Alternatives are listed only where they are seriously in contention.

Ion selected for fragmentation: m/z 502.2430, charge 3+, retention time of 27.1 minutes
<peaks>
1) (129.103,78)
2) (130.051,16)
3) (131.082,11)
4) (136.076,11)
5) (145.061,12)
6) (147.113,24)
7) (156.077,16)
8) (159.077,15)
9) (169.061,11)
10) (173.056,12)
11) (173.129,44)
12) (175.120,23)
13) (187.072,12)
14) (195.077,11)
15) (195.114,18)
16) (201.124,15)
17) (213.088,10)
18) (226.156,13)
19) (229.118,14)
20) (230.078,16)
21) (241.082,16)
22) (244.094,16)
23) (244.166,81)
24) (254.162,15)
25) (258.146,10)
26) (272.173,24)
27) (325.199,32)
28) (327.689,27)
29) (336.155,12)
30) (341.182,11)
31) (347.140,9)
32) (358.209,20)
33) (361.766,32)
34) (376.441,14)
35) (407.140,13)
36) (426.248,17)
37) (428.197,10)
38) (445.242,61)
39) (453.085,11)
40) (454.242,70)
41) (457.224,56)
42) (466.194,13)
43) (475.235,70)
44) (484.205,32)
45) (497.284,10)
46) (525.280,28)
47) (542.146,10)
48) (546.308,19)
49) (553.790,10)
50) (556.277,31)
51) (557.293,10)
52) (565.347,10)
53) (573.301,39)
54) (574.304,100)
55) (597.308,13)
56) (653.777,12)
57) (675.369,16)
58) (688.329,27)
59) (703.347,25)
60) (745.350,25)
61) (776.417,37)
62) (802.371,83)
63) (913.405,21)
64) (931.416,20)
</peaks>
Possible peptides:
1. KGMGTVEGGDQSNPK 99%
Modified residues: none
Molecular formula: C60H101N19O24S
Calculated mass: 1503.6988 Da
Intensity explained: 63%
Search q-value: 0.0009
Source protein: Treacle protein (TCOF1, Q13428)
Location: 1423-1437
Organism: Homo sapiens
Precursor neutral mass: 1503.707 Da
Termini: one end was not made by the enzyme
Assigned peaks: y1-18 (129.10), int GT-28 (131.08), int GD-28 (145.06), y1 (147.11), int GT (159.08), int EG-18 (169.06), int GD (173.06), int TV-28 (173.13), int EG (187.07), int TV (201.12), y2-18 (226.16), b5-18^2+ (229.12), int GGD (230.08), int DQ (244.09), y2 (244.17), int GTV (258.15), y6-17^2+ (336.16), y3-17 (341.18), int GMGT (347.14), y3 (358.21), y4 (445.24), b5-18 (457.22), b5 (475.24), a6 (546.31), y5-17 (556.28), y5 (573.30), b6 (574.30), y6 (688.33), b7 (703.35), y7 (745.35), y8 (802.37), y9-18 (913.41), y9 (931.42)

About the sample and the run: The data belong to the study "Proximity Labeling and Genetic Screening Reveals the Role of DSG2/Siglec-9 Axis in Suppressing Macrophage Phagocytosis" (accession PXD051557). The sample originates from Homo sapiens. Digestion enzyme: trypsin. Acquired on Q Exactive with HCD.